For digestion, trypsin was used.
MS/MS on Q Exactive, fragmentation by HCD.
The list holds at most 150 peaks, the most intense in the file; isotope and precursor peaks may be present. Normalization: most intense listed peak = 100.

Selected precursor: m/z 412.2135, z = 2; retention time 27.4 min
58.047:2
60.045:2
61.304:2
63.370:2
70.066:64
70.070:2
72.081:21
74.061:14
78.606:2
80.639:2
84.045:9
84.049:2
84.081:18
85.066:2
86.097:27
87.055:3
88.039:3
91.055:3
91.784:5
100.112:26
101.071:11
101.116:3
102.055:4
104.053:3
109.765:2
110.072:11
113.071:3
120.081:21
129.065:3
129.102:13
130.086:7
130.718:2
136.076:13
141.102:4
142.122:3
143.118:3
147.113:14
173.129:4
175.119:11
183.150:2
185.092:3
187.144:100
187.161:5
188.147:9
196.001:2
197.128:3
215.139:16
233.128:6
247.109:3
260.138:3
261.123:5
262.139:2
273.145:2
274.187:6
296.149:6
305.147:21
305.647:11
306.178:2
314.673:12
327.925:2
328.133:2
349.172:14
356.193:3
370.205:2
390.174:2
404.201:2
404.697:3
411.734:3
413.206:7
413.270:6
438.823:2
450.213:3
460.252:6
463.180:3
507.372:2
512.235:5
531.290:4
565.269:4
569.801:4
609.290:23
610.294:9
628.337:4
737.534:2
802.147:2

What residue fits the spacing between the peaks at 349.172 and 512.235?
A gap of 163.063 fits tyrosine (Y), residue mass 163.063.

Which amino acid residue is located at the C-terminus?
Lysine, K.

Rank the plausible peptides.
TIPYSDK, 99%

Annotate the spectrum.
  187.144 a2
  70.066 P immonium
  86.097 L/I immonium
  609.290 y5
  305.147 y5^2
  84.081 K-NH3 immonium
  215.139 b2
  349.172 y3
  74.061 a1
  147.113 y1
  136.076 Y immonium
  129.102 y1-H2O
  305.647 y5^2+i
  610.294 y5+i
  188.147 a2+i
  130.086 y1-NH3
  233.128 int PY-CO
  512.235 y4
  261.123 int PY
  197.128 b2-H2O
  463.180 int PYSD
  88.039 D immonium
  60.045 S immonium
  262.139 y2

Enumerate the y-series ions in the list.
y1, y2, y3, y4 and y5.

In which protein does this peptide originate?
MICOS complex subunit Mic60 (Immt, Q8CAQ8), residues 78 to 84.